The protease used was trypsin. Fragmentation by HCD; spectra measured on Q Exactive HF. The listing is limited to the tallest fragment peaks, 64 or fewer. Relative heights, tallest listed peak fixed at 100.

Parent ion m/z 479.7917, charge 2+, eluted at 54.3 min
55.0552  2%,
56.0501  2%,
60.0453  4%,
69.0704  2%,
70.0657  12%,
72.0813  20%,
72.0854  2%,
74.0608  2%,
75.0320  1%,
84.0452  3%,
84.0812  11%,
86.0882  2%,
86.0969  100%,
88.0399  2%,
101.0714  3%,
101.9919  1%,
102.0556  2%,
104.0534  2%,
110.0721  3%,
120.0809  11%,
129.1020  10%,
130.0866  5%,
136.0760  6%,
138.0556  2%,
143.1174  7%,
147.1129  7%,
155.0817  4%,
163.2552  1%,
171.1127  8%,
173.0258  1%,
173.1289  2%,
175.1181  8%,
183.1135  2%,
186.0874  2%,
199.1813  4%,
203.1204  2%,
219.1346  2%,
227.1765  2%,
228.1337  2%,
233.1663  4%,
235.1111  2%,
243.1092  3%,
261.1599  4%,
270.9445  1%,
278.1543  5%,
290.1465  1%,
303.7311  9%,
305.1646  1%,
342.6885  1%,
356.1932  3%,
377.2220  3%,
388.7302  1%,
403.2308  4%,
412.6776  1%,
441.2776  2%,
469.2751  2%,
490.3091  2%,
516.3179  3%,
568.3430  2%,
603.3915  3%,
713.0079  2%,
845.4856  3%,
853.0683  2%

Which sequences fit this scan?
LGGQLLVMK [near certain]

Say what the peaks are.
72.0813 V immonium
84.0452 Q-NH3 immonium
84.0812 K-NH3 immonium
86.0969 L/I immonium
101.0714 Q immonium
104.0534 M immonium
129.1020 y1-H2O
130.0866 y1-NH3
143.1174 a2
147.1129 y1
171.1127 b2
186.0874 internal-GQ
199.1813 internal-LL-CO
227.1765 internal-LL
228.1337 b3
243.1092 internal-GGQ
278.1543 y2
356.1932 b4
377.2220 y3
469.2751 b5
490.3091 y4
603.3915 y5
845.4856 y8

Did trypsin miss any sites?
No missed cleavages.